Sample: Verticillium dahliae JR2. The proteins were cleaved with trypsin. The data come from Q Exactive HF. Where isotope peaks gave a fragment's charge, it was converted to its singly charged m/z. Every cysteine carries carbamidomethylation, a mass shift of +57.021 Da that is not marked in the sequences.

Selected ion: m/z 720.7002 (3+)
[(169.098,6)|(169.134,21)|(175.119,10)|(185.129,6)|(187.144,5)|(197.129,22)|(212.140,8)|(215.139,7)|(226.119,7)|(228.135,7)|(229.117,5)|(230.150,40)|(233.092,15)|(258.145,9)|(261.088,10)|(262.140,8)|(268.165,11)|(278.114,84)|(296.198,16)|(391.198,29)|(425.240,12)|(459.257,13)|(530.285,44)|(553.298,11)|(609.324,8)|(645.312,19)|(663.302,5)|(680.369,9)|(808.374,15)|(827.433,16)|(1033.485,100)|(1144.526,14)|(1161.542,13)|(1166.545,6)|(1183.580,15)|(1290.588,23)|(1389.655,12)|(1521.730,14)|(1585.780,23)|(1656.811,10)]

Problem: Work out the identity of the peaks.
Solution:
ion	m/z
y(1)	175.119
y(4)	530.285
y(5)	645.312
y(6)	808.374
y(8)	1033.485
y(9)	1161.542
y(10)	1290.588
y(11)	1389.655
y(13)	1585.780
y(14)	1656.811
b(2)	278.114
b(3)	391.198
y(9)-NH3	1144.526
b(2)-NH3	261.088
int(AP)	169.098
int(PV-CO)	169.134
int(IA)	185.129
int(PV)	197.129
int(QP)	226.119
int(NL)	228.135
int(VE)	229.117
int(APV)	268.165
int(PVV)	296.198
int(PVVE)	425.240
int(PVVEQ)	553.298

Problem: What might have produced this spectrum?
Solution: {"YNLIAPVVEQPQYN[Deamidated]AFHR": "high, 99%"}